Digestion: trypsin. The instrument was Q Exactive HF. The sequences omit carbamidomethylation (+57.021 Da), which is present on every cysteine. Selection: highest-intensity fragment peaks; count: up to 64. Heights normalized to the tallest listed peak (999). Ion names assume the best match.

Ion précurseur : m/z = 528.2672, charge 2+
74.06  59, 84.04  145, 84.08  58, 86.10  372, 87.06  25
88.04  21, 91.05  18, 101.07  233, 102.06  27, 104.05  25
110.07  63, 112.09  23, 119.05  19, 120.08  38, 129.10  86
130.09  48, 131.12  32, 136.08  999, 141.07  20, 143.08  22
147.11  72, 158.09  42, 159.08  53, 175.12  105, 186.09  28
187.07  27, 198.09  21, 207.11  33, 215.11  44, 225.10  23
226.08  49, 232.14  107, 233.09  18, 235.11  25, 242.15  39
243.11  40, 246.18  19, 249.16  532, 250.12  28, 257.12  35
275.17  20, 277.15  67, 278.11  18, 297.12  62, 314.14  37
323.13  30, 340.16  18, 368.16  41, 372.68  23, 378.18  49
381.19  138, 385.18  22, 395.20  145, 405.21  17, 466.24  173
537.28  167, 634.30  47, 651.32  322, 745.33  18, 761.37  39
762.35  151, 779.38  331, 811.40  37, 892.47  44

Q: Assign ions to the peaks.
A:
175.12 y1
232.14 y2
395.20 y3
466.24 y4
537.28 y5
651.32 y6
779.38 y7
892.47 y8
277.15 b2
405.21 b3
158.09 y1-NH3
215.11 y2-NH3
378.18 y3-NH3
634.30 y6-NH3
762.35 y7-NH3
249.16 a2
143.08 internal AA
186.09 internal NA
207.11 internal AY-CO
235.11 internal AY
242.15 internal LQ
243.11 internal QN
257.12 internal NAA
314.14 internal QNA
385.18 internal QNAA
84.04 immonium Q-NH3
86.10 immonium L/I
87.06 immonium N
101.07 immonium Q
112.09 immonium R-NH3
136.08 immonium Y

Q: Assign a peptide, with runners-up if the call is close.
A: YLQNAAYGR (confidence 99%)